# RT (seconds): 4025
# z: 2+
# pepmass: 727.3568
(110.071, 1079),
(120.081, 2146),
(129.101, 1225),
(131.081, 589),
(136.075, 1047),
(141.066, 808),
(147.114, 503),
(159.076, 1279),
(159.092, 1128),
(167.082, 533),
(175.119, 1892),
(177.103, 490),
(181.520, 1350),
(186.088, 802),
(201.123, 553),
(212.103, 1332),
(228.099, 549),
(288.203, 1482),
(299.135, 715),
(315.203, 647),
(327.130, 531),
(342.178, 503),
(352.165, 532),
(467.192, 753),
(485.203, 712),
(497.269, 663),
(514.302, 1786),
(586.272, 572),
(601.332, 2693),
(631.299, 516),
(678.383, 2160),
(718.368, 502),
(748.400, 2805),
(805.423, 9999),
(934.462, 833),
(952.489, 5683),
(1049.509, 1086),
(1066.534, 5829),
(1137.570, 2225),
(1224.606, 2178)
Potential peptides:
- GTASANFGFSPEIR (99%)
Precursor error: -0.5 ppm | Explained intensity: 75% | Protein's organism: Toxoplasma gondii | Residues whose order the peaks leave open: G1-T2, P11-E12
Peak annotations:
120.081 → imm. F
131.081 → a2
141.066 → b2-H2O
159.076 → b2
175.119 → y1
186.088 → int. AN
212.103 → b3-H2O
288.203 → y2
299.135 → b4-H2O
352.165 → int. FGF
485.203 → b6-NH3
497.269 → y4-NH3
514.302 → y4
601.332 → y5
748.400 → y6
805.423 → y7
952.489 → y8
1049.509 → y9-NH3
1066.534 → y9
1137.570 → y10
1224.606 → y11

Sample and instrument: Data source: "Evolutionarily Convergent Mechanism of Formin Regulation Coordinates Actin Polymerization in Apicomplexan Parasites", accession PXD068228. Sample: Toxoplasma gondii ME49. The sample: strain: ME49; extract: in-gel tryptic digest. The digesting enzyme was trypsin. Instrument for these spectra: Orbitrap Eclipse.